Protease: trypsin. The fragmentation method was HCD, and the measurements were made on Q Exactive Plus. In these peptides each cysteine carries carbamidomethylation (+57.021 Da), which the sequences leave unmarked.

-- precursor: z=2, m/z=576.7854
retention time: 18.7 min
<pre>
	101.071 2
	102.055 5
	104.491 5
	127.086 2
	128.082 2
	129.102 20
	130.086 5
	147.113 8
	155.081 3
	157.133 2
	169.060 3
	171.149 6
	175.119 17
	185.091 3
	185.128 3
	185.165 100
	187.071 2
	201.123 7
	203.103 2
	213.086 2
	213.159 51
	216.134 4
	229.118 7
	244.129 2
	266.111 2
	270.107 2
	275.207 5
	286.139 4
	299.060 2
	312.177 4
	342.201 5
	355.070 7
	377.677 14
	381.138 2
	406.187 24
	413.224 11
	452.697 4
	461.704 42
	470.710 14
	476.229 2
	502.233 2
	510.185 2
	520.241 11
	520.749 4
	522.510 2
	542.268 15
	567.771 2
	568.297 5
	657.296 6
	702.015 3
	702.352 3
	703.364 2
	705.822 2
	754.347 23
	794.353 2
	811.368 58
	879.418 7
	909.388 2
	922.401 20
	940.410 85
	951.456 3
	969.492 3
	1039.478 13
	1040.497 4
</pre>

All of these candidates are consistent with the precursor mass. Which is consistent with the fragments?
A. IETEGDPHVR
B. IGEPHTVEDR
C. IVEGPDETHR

(C)
Compare the matched b and y ions: 3 for A, 3 for B and 15 for C.

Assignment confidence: very high, 99%
Fragment annotation:
y1 +R	175.119
y2 +H	312.177
y3 +T	413.224
y4 +E	542.268
y5 +D	657.296
y6 +P	754.347
y6²⁺	377.677
y7 +G	811.368
y7²⁺	406.187
y8 +E	940.410
y8²⁺	470.710
y9 +V	1039.478
y9²⁺	520.241
b2 +IV	213.159
b3 +E	342.201
y8-H2O	922.401
y8-H2O²⁺	461.704
a2	185.165
internal GP-CO	127.086
internal GP	155.081
internal EG-H2O	169.060
internal PD-CO	185.091
internal EG	187.071
internal VE-CO	201.123
internal PD	213.086
internal VE	229.118
internal GPD	270.107
internal VEG	286.139
immonium E	102.055